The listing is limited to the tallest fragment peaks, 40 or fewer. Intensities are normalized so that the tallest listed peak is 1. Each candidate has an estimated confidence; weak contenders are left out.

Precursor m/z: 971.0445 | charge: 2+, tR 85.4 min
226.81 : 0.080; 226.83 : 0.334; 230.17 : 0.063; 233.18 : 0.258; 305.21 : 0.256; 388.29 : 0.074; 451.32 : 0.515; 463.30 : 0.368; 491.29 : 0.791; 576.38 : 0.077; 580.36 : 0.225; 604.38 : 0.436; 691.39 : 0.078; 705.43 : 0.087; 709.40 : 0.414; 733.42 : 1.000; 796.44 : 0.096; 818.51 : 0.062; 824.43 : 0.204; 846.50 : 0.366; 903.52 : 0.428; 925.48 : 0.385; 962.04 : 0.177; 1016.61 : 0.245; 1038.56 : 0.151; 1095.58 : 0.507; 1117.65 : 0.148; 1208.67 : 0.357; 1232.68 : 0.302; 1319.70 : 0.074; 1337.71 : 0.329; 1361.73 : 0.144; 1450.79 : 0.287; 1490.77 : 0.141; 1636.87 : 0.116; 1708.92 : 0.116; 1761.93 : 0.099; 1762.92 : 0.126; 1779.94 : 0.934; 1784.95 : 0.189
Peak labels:
y1 451.32
y2 580.36
y3 709.40
y4 824.43
y5 925.48
y6 1038.56
y7 1095.58
y8 1208.67
y9 1337.71
y10 1450.79
b1 491.29
b2 604.38
b3 733.42
b4 846.50
b5 903.52
b6 1016.61
b7 1117.65
b8 1232.68
b9 1361.73
b10 1490.77
y3-H2O 691.39
y9-H2O 1319.70
a1 463.30
a2 576.38
a3 705.43
a4 818.51
parent-H2O^2 962.04
cleaved tag 305.21
Ranking:
- [+304.2071]-WLELGLTDEEK[+304.2071], probability 99%
Calculated mass: 1940.0752 Da
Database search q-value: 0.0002
Residues the ladder does not order: none

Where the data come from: Enzyme used for proteolysis: trypsin. Mass spectrometer: Orbitrap Fusion Lumos.